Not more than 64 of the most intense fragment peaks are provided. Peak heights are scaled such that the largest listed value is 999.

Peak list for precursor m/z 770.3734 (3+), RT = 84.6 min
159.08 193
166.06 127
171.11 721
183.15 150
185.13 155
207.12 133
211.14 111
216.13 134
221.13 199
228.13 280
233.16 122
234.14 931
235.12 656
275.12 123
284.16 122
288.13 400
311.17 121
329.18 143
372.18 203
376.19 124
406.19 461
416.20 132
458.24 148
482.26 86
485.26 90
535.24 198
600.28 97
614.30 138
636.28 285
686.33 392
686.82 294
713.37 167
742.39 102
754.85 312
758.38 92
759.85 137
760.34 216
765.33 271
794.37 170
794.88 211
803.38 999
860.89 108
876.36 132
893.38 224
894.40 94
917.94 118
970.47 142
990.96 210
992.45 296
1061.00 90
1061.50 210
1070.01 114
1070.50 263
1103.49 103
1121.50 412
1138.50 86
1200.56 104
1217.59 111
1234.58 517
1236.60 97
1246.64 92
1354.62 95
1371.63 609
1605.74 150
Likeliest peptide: GIGTFLDPHHLEVQETEGDSK
Reliability: secure
Elemental formula: C100H153N27O36
Monoisotopic mass: 2308.0972 Da
Mass error: +0.5 ppm
Intensity explained: 75%
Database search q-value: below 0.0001
Protein: Dihydrolipoyl dehydrogenase (lpdA, Q1LP41)
Species: Cupriavidus metallidurans
Residues the ladder does not order: G1-I2, F5-L6, G18-D19, S20-K21
Fragment matches: 234.14 [y2] | 406.19 [y4] | 535.24 [y5] | 636.28 [y6] | 765.33 [y7] | 893.38 [y8] | 992.45 [y9] | 1121.50 [y10] | 1234.58 [y11] | 1371.63 [y12] | 686.33 [y12++] | 754.85 [y13++] | 1605.74 [y14] | 803.38 [y14++] | 860.89 [y15++] | 990.96 [y17++] | 1070.01 [y19++] | 171.11 [b2] | 228.13 [b3] | 329.18 [b4] | 216.13 [y2-H2O] | 876.36 [y8-NH3] | 1103.49 [y10-H2O] | 1354.62 [y12-NH3] | 794.37 [y14-H2O++] | 1061.00 [y19-H2O++] | 1061.50 [y19-NH3++] | 311.17 [b4-H2O] | 458.24 [b5-H2O] | 159.08 [int. GT] | 207.12 [int. PH-CO] | 235.12 [int. PH] | 275.12 [int. HH] | 372.18 [int. PHH] | 376.19 [int. FLD] | 485.26 [int. PHHL] | 614.30 [int. PHHLE] | 713.37 [int. PHHLEV] | 794.88 [y14-H2O++ isotope]

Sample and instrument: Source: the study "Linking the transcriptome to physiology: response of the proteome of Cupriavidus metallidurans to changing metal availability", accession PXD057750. The biological source of the sample is Cupriavidus metallidurans CH34. Sample details: medium: Tris-buffered mineral salt medium with sodium gluconate. The sample was digested using trypsin. Note that the data were acquired on Orbitrap Exploris 480 with HCD fragmentation.